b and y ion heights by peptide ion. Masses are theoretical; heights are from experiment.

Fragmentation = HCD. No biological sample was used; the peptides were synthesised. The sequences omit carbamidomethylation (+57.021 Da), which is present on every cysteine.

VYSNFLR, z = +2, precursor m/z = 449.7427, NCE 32
* 175.119:13.0 y1
* 263.139:6.0 b2
* 288.203:2.0 y2
* 435.271:5.0 y3
* 549.314:10.0 y4
* 636.346:100.0 y5
* 799.410:38.0 y6

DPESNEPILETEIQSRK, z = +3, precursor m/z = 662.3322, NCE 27
* 147.113:4.2 y1
* 213.087:33.8 b2
* 316.198:1.4 y5^2
* 342.130:28.2 b3
* 380.719:2.8 y6^2
* 390.246:4.2 y3
* 429.162:9.9 b4
* 431.243:9.9 y7^2
* 495.764:5.6 y8^2
* 518.305:14.1 y4
* 543.205:4.2 b5
* 552.306:12.7 y9^2
* 608.848:1.4 y10^2
* 631.389:11.3 y5
* 657.375:93.0 y11^2
* 672.247:18.3 b6
* 721.896:25.3 y12^2
* 760.431:9.9 y6
* 769.300:2.8 b7
* 778.918:40.8 y13^2
* 822.434:100.0 y14^2
* 861.479:19.7 y7
* 882.384:7.0 b8
* 886.955:45.1 y15^2
* 990.521:15.5 y8
* 995.468:2.8 b9
* 1103.605:14.1 y9
* 1313.742:8.5 y11

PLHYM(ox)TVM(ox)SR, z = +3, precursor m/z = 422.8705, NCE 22
* 175.119:3.0 y1
* 205.097:2.0 y3^2
* 211.144:2.0 b2
* 254.631:6.0 y4^2
* 256.137:9.0 b4^2
* 262.151:13.0 y2
* 305.155:4.0 y5^2
* 329.655:41.0 b5^2
* 348.203:20.0 b3
* 378.673:8.0 y6^2
* 380.178:23.0 b6^2
* 409.186:100.0 y3
* 429.713:9.0 b7^2
* 460.204:15.0 y7^2
* 503.230:2.0 b8^2
* 508.255:27.0 y4
* 511.266:11.0 b4
* 528.734:12.0 y8^2
* 585.276:35.0 y9^2
* 609.302:44.0 y5
* 658.302:8.0 b5
* 756.338:6.0 y6
* 759.349:17.0 b6
* 858.418:1.0 b7
* 919.401:5.0 y7

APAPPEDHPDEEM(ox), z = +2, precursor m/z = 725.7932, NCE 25
* 166.053:9.0 y1
* 169.097:13.0 b2
* 240.134:11.0 b3
* 295.096:2.0 y2
* 337.187:4.0 b4
* 557.703:2.0 y9^2
* 563.282:1.0 b6
* 578.749:1.0 b11^2
* 606.230:100.0 y10^2
* 636.218:10.0 y5
* 641.748:16.0 y11^2
* 643.270:10.0 b12^2
* 678.309:1.0 b7
* 690.275:17.0 y12^2
* 773.277:2.0 y6
* 815.368:5.0 b8
* 888.304:1.0 y7
* 1027.448:1.0 b10
* 1114.399:12.0 y9
* 1156.491:3.0 b11
* 1211.452:23.0 y10
* 1282.489:13.0 y11
* 1285.533:3.0 b12

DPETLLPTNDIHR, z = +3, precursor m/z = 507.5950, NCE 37
* 156.593:2.0 y2^2
* 175.119:45.0 y1
* 213.087:45.0 b2
* 270.648:2.0 y4^2
* 312.178:28.0 y2
* 342.130:17.0 b3
* 378.193:3.0 y6^2
* 425.262:50.0 y3
* 426.720:50.0 y7^2
* 443.177:20.0 b4
* 483.262:7.0 y8^2
* 540.289:26.0 y4
* 556.261:15.0 b5
* 654.332:57.0 y5
* 669.345:13.0 b6
* 755.379:52.0 y6
* 852.432:100.0 y7
* 965.516:9.0 y8

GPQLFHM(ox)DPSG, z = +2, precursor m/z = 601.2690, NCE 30
* 155.081:27.0 b2
* 260.124:100.0 y3
* 283.140:38.0 b3
* 375.151:6.0 y4
* 396.224:19.0 b4
* 471.711:26.0 b8^2
* 520.237:11.0 b9^2
* 522.186:8.0 y5
* 563.753:16.0 b10^2
* 572.758:8.0 y10^2
* 659.245:31.0 y6
* 680.352:14.0 b6
* 806.314:43.0 y7
* 827.387:7.0 b7
* 919.398:40.0 y8
* 942.414:69.0 b8
* 1047.456:10.0 y9

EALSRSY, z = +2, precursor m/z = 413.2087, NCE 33
* 182.081:10.0 y1
* 201.087:5.0 b2
* 269.113:5.0 y2
* 313.169:3.0 y5^2
* 425.214:13.0 y3
* 512.246:100.0 y4
* 625.330:39.0 y5
* 696.367:7.0 y6

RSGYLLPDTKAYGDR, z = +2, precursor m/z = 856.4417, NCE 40
* 175.119:100.0 y1
* 244.140:5.0 b2
* 290.146:4.0 y2
* 301.162:3.0 b3
* 347.167:10.0 y3
* 464.225:11.0 b4
* 510.231:10.0 y4
* 511.749:5.0 y9^2
* 577.309:23.0 b5
* 581.268:14.0 y5
* 601.830:12.0 b11^2
* 690.393:40.0 b6
* 709.363:8.0 y6
* 787.446:5.0 b7
* 810.410:63.0 y7
* 902.473:70.0 b8
* 925.437:6.0 y8
* 1003.521:12.0 b9
* 1022.490:44.0 y9
* 1131.616:6.0 b10
* 1135.574:11.0 y10
* 1202.653:2.0 b11
* 1248.658:6.0 y11
* 1468.743:4.0 y13
* 1537.765:10.0 b14
* 1555.775:8.0 y14

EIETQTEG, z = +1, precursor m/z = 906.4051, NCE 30
* 243.134:100.0 b2
* 306.130:62.8 y3
* 372.177:78.2 b3
* 434.188:37.2 y4
* 473.224:39.7 b4
* 535.236:30.8 y5
* 601.283:20.5 b5
* 702.330:16.7 b6

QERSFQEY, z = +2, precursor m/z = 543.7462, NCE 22
* 182.081:98.0 y1
* 258.108:13.0 b2
* 311.124:26.0 y2
* 324.659:5.0 b5^2
* 388.688:25.0 b6^2
* 453.209:92.0 b7^2
* 501.242:4.0 b4
* 648.310:24.0 b5
* 776.369:100.0 b6
* 829.384:10.0 y6
* 905.411:63.0 b7
* 958.427:7.0 y7